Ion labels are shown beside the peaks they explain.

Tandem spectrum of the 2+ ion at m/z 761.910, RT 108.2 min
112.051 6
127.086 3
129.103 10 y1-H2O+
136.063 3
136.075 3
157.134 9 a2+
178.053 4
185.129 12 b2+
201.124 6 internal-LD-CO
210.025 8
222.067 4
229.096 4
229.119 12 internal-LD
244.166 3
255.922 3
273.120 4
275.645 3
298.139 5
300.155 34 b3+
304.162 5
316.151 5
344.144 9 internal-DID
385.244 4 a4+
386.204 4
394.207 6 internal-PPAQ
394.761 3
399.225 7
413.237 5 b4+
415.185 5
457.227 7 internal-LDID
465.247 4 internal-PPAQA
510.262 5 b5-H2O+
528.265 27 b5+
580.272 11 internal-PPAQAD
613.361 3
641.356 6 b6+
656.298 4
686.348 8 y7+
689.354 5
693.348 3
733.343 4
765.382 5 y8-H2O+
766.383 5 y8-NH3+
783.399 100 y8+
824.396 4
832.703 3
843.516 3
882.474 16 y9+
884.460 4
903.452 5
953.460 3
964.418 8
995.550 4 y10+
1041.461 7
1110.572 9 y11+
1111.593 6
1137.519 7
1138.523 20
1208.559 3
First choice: ALDIDIVPPAQADGK
Certainty: 50%
Also possible: AIDIDIVPPAQADGK (confidence 50%)
I/L variants: identical fragment masses.
Precursor neutral mass: 1521.805 Da

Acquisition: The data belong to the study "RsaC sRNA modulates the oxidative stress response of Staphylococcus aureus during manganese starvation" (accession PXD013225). Sampled organism(s): Staphylococcus aureus. Sample details: material: cytoplasmic proteins; method: label-free nanoLC-MS/MS. The digesting enzyme was trypsin.